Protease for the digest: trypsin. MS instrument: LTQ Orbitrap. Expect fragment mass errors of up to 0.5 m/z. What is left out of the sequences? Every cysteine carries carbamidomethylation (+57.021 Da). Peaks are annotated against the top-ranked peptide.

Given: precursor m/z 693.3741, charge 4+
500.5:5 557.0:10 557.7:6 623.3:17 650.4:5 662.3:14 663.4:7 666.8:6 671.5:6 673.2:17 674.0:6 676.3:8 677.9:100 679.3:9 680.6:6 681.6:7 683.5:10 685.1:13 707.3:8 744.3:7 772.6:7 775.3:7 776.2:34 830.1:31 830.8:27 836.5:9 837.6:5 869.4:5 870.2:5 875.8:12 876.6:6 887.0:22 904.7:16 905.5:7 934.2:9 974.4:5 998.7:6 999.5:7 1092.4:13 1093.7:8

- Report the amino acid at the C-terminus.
  It is lysine (K).

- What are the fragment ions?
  {"y6": 707.3, "y7": 836.5, "y8": 999.5, "y9²⁺": 557.0, "y13²⁺": 776.2, "y16²⁺": 934.2, "y16³⁺": 623.3, "y17²⁺": 998.7, "b5": 662.3, "b6": 775.3, "b7": 904.7, "b9": 1092.4, "b13²⁺": 772.6, "b14²⁺": 830.1, "b15²⁺": 887.0, "b5 iso1": 663.4, "y7 iso1": 837.6, "b7 iso1": 905.5}

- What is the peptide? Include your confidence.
  RIQTYLESTKPIIDLYEEM[+15.9949]GKVK (0.99)

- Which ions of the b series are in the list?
  b5, b6, b7, b9, b13, b14 and b15.

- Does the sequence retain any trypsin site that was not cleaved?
  The enzyme failed to cut after R1 and K21, giving a count of 2.